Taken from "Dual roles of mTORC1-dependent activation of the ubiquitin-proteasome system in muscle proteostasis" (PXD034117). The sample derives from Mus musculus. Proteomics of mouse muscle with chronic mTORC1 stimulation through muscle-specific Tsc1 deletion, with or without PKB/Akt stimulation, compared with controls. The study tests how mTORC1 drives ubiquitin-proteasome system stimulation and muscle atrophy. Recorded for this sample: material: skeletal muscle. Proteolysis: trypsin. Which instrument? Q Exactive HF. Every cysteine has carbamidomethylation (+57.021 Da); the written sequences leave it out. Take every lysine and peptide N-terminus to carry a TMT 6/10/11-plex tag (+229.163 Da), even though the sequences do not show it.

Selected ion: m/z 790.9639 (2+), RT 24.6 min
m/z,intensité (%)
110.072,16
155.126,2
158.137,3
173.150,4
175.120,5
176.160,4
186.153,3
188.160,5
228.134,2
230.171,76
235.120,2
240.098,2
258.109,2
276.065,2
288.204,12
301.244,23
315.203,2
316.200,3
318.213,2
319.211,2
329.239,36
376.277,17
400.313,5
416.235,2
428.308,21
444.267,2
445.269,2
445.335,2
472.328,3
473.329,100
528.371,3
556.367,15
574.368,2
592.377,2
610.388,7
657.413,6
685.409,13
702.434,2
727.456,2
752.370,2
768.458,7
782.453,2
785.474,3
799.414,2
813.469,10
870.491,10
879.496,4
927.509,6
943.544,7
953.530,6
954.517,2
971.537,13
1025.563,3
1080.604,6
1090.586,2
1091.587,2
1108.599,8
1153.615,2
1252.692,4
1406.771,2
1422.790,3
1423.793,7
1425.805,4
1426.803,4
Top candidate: VVQEQGTHPK
Estimated probability: 0.99
Modifications: only the fixed ones | Molecular formula: C64[13C]8H119N17[15N]2O20 | Calculated mass: 1579.9088 Da | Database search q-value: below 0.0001 | Source protein: Myosin-9 (Myh9, Q8VDD5) | Taxon: Mus musculus | Residues the ladder does not order: none
Explained peaks:
110.07	immonium H
228.13	internal VQ
230.17	tag ion
235.12	internal HP
240.10	internal QE-H2O
258.11	internal QE
301.24	a1
329.24	b1
376.28	y1
400.31	a2
428.31	b2
473.33	y2
528.37	a3
556.37	b3
592.38	y3-H2O
610.39	y3
657.41	a4
685.41	b4
768.46	y5
782.45	p-NH3++
785.47	a5
813.47	b5
870.49	b6
879.50	y6-NH3
943.54	a7
953.53	b7-H2O
954.52	b7-NH3
971.54	b7
1025.56	y7
1080.60	a8
1090.59	b8-H2O
1091.59	b8-H2O iso1
1108.60	b8
1153.62	y8
1252.69	y9